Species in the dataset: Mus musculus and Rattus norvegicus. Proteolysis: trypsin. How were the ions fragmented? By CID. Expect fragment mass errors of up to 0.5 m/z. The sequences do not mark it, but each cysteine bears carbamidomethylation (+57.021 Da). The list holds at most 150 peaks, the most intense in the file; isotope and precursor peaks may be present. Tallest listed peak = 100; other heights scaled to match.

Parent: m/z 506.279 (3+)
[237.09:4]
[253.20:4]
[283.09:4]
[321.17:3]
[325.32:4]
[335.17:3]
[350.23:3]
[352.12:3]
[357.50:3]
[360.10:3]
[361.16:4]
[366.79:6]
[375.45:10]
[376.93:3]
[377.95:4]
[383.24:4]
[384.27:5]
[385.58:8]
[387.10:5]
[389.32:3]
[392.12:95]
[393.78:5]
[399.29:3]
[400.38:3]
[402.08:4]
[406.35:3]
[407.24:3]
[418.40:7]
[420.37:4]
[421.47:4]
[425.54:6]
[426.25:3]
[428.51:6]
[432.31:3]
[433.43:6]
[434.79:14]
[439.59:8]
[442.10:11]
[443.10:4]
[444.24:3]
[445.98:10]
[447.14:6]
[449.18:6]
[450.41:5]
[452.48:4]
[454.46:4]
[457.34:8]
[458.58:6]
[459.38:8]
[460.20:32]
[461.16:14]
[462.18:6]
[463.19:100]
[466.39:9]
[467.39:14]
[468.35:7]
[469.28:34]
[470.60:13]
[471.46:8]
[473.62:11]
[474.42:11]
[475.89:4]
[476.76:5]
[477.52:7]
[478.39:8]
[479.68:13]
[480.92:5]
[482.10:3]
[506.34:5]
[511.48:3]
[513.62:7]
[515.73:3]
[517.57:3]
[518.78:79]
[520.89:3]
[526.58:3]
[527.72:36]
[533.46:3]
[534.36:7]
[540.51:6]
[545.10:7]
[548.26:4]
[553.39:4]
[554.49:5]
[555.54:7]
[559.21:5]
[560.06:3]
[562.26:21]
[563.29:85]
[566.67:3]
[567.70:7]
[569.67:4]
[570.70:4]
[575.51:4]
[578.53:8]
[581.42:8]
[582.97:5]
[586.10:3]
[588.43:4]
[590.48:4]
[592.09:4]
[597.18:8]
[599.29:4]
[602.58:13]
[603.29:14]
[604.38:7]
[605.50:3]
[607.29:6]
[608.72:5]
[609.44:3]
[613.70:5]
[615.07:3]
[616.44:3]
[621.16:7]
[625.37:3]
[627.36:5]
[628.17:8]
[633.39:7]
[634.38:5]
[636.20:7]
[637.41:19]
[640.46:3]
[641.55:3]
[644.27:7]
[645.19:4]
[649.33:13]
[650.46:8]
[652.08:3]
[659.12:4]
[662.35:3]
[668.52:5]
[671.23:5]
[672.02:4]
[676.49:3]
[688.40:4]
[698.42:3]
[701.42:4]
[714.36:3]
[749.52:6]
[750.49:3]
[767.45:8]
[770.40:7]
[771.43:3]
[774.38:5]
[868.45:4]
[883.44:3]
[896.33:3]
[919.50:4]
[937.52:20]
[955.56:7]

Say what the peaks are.
375.45,b8-H2O++ or y7++
392.12,y3
434.79,b9++
463.19,y4
518.78,b11-H2O++
527.72,b11++
562.26,y5
563.29,b12++
581.42,b6
649.33,y6
767.45,b8
868.45,b9
937.52,b10-H2O
955.56,b10

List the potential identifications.
VPAVTLSVTSVAGCR, probability 0.99